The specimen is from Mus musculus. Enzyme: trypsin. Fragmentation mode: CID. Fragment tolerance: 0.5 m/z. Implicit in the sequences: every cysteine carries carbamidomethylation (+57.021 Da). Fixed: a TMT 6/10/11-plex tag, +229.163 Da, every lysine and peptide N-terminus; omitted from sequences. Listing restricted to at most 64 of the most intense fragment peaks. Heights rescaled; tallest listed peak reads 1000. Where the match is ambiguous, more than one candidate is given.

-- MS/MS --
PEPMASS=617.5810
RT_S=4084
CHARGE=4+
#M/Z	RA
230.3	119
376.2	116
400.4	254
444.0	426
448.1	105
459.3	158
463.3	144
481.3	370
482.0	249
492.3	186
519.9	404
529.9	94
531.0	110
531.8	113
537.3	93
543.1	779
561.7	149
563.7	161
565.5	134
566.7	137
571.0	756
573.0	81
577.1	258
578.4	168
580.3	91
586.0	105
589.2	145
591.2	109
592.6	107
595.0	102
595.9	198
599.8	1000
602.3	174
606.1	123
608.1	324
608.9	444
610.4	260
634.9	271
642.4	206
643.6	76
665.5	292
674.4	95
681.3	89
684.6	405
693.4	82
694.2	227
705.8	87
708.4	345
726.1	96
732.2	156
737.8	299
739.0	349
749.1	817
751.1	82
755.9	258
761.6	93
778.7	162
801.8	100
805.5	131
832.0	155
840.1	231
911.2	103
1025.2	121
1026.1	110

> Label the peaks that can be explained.
448.1 y(4)+ | 608.1 y(5)+ +C | 739.0 y(6)+ +M | 840.1 y(7)+ +T | 911.2 y(8)+ +A | 1025.2 y(9)+ +N | 634.9 y(11)++ +ML | 599.8 b(6)++ | 778.7 b(9)++ +MLN | 543.1 b(10)+++ +A

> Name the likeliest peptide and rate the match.
KVEFVHMLNATMCATTR
Estimated probability: 99%

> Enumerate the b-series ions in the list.
b6, b9 and b10.

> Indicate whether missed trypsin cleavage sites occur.
Number missed: 1, directly after K1.

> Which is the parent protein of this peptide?
Serine--tRNA ligase, cytoplasmic (Sars1, P26638), residues 419 to 435.